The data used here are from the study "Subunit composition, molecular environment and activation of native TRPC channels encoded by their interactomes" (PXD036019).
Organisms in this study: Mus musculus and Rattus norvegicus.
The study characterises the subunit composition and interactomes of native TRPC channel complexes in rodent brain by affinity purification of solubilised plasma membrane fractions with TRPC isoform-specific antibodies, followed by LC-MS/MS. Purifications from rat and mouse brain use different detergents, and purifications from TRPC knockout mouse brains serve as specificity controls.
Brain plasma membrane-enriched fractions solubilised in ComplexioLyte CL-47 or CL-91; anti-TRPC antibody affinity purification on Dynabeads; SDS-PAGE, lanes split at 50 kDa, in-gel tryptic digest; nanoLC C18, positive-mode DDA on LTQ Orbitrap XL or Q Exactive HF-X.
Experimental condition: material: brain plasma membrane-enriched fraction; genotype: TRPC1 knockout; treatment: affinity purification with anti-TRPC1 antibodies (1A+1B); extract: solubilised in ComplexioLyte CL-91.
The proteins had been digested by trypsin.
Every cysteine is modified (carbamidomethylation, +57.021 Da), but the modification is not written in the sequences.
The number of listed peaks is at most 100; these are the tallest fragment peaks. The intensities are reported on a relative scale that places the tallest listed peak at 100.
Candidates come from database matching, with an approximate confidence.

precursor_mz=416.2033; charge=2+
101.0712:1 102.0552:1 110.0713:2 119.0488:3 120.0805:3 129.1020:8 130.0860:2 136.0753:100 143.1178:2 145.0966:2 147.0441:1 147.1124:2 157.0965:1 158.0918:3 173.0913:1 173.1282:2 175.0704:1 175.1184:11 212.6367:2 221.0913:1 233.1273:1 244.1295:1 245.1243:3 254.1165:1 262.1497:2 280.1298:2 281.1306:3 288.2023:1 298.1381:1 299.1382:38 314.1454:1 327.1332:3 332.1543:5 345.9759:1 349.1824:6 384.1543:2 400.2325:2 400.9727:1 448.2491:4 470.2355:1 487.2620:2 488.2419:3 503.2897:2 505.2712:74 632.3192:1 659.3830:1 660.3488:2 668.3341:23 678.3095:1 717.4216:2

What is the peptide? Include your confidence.
* YYGVSSR, almost certain, 99%

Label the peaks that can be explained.
129.1020 [int. GV-CO], 136.0753 [imm. Y], 157.0965 [int. GV], 158.0918 [y1-NH3+], 175.0704 [int. SS], 175.1184 [y1+], 221.0913 [int. YG], 244.1295 [int. GVS], 245.1243 [y2-NH3+], 262.1497 [y2+], 299.1382 [a2+], 327.1332 [b2+], 332.1543 [y3-NH3+], 349.1824 [y3+], 384.1543 [b3+], 448.2491 [y4+], 487.2620 [y5-H2O+], 488.2419 [y5-NH3+], 505.2712 [y5+], 668.3341 [y6+]

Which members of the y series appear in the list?
y1, y2, y3, y4, y5 and y6.

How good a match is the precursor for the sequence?
A theoretical m/z of 416.2034 puts the error at -0.3 ppm.

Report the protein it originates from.
Protein bassoon (Bsn, O88737, Mus musculus), residues 3431 to 3437; the same sequence is also encoded elsewhere (other genes: 1).

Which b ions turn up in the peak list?
b2 and b3.